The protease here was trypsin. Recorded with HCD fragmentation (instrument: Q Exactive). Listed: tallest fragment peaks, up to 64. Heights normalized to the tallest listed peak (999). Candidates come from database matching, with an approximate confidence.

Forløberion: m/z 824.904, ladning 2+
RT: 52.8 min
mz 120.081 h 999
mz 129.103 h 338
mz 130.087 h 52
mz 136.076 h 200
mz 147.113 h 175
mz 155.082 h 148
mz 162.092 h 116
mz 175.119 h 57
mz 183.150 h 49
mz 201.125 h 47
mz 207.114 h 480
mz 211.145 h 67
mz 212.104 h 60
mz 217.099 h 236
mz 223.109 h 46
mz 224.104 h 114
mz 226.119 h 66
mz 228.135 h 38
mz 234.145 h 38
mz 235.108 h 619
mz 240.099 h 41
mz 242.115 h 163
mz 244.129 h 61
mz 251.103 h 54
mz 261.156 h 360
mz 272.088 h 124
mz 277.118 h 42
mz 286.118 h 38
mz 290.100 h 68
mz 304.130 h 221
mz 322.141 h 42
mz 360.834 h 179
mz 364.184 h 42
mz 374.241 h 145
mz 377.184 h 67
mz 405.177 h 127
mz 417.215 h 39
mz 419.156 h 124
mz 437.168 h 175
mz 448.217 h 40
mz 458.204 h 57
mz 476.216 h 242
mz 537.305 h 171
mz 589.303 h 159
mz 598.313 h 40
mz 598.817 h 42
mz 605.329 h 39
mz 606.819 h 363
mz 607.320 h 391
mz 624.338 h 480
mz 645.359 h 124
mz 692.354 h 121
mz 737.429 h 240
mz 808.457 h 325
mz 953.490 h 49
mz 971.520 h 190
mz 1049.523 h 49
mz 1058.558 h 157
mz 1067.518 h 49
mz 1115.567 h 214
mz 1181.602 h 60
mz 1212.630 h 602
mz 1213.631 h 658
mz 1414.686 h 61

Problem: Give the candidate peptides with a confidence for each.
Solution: FSSDPGSYAISYLNK (prob. 99%)

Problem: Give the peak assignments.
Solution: {"120.081": "imm(F)", "129.103": "y1-H2O", "130.087": "y1-NH3", "136.076": "imm(Y)", "147.113": "y1", "155.082": "int PG", "201.125": "int IS", "207.114": "a2", "217.099": "b2-H2O", "223.109": "int SY-CO", "224.104": "int PGS-H2O", "228.135": "int LN", "235.108": "b2", "242.115": "int PGS", "244.129": "y2-NH3", "251.103": "int SY", "261.156": "y2", "272.088": "int SSD-H2O", "290.100": "int SSD", "304.130": "b3-H2O", "322.141": "b3", "374.241": "y3", "405.177": "int PGSY", "419.156": "b4-H2O", "437.168": "b4", "476.216": "int PGSYA", "537.305": "y4", "589.303": "int PGSYAI", "606.819": "y11²⁺", "607.320": "y11²⁺ M+1", "624.338": "y5", "737.429": "y6", "808.457": "y7", "971.520": "y8", "1058.558": "y9", "1115.567": "y10", "1212.630": "y11", "1213.631": "y11 M+1", "1414.686": "y13"}

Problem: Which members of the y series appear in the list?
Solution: y1, y2, y3, y4, y5, y6, y7, y8, y9, y10, y11 and y13.

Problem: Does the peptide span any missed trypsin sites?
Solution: No, none.